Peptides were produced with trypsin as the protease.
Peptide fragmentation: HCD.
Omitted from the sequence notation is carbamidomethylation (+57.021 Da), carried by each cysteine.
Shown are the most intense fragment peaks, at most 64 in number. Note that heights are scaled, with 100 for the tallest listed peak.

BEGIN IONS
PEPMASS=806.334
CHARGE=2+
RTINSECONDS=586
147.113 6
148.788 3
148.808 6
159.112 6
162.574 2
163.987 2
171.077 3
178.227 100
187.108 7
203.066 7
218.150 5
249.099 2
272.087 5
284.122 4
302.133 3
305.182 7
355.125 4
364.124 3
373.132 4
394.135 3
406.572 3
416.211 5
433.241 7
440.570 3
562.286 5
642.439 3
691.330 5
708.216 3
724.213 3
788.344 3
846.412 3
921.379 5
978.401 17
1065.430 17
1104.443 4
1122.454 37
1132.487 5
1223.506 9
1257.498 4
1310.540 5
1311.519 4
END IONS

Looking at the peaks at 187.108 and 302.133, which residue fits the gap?
gap=115.025; residue=aspartate (D); residue mass=115.027

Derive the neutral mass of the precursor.
Computed: 1610.653 Da. Method: (m/z − 1.00728) × 2.

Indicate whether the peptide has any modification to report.
Negative.

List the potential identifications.
1. VSDSTGSGDDEEQSAK (99%)

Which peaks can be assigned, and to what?
147.113 (y1) | 218.150 (y2) | 305.182 (y3) | 433.241 (y4) | 562.286 (y5) | 691.330 (y6) | 921.379 (y8) | 978.401 (y9) | 1065.430 (y10) | 1122.454 (y11) | 1223.506 (y12) | 1310.540 (y13) | 187.108 (b2) | 302.133 (b3) | 416.211 (y4-NH3) | 788.344 (y7-H2O) | 1104.443 (y11-H2O) | 284.122 (b3-H2O) | 159.112 (a2) | 203.066 (int(SD))

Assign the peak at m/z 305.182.
The annotation at m/z 305.182 is y3, which stands for the last 3 residues (SAK), charge 1+.

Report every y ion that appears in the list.
y1, y2, y3, y4, y5, y6, y8, y9, y10, y11, y12 and y13.

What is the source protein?
TSK-associating protein 1 (TSA1, F4ICX9), residues 242 to 257 (other genes whose proteins hold it: 4).

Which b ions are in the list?
b2 and b3.